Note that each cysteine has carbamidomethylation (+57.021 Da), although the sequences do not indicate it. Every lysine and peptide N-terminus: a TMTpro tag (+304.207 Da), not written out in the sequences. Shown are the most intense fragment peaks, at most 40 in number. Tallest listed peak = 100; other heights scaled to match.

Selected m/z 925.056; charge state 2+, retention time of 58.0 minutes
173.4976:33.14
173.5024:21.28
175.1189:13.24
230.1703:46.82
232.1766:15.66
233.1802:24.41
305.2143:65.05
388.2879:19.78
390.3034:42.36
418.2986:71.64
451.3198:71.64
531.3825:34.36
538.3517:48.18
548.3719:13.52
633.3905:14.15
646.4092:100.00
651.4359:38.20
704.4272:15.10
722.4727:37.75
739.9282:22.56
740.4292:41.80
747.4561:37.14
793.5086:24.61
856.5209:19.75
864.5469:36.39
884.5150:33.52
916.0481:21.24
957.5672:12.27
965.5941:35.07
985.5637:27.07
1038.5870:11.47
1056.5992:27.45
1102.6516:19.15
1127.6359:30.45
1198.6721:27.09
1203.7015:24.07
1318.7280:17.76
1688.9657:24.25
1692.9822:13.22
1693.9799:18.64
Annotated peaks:
mz,ion
305.2143,tag ion
390.3034,a1
418.2986,b1
451.3198,y1
531.3825,b2
538.3517,y2
646.4092,b3
651.4359,y3
722.4727,y4
747.4561,b4
793.5086,y5
856.5209,a5
864.5469,y6
884.5150,b5
916.0481,p-H2O++
957.5672,a6
965.5941,y7
985.5637,b6
1038.5870,b7-H2O
1056.5992,b7
1102.6516,y8
1127.6359,b8
1198.6721,b9
1203.7015,y9
1318.7280,y10
Interpretation: LLDTHTAAALSK [high]
PTMs: only the fixed ones; Theoretical neutral mass: 1848.0966 Da; Explained intensity: 73%; Bonds covered: 11 of 11; Protein's organism: Rattus norvegicus; Measured neutral mass: 1848.097 Da; Order not shown by the fragments: none

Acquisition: The sample was sourced from Rattus norvegicus. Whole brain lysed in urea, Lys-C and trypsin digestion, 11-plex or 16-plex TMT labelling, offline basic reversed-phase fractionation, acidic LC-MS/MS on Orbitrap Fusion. The proteins underwent trypsin digestion. Setup: Orbitrap Fusion, HCD.